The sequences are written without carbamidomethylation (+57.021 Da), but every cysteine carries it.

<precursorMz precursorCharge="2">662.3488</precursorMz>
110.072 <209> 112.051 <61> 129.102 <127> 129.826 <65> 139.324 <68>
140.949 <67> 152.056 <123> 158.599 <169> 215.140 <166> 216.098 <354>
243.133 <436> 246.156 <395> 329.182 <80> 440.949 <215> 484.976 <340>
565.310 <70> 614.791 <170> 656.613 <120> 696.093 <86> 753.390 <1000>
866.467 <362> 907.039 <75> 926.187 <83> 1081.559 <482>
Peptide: LESQISTLYGGR - fairly confident, 90%
Formula: C57H94N16O20; Calculated mass: 1322.6830 Da; Intensity explained: 55%; Cleavages seen: 4 of 11; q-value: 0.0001; Source protein: ATP-dependent zinc metalloprotease FtsH (ftsH, Q8X9L0); Protein positions: 462-473; Taxon: Escherichia coli; Precursor neutral mass: 1322.683 Da; Order taken from the database: L1-E2, S3-Q4, S6-T7, L8-R12
Ion assignments: 565.310 y5+, 753.390 y7+, 866.467 y8+, 1081.559 y10+, 243.133 b2+, 215.140 a2+, 216.098 internal-SQ, 329.182 internal-SQI

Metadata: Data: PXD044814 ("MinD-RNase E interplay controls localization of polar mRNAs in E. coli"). Sample organism: Escherichia coli. Minicells purified and lysed; anti-GFP pull-down of MS2-GFP-bound mRNA-protein complexes; on-bead trypsin digestion, C18 stage tips; nano-UPLC (Easy-nLC1000) 240-min gradient on Q Exactive Plus, HCD; MaxQuant/Perseus analysis. Experimental condition: strain: chi1488 (minicell-producing); material: minicells (cell poles); extract: anti-GFP pull-down of MS2-GFP-bound RNA, on-bead tryptic digest. enzyme=trypsin. These spectra were measured on Q Exactive Plus. The software merged each recognised isotope cluster into one peak at charge 1.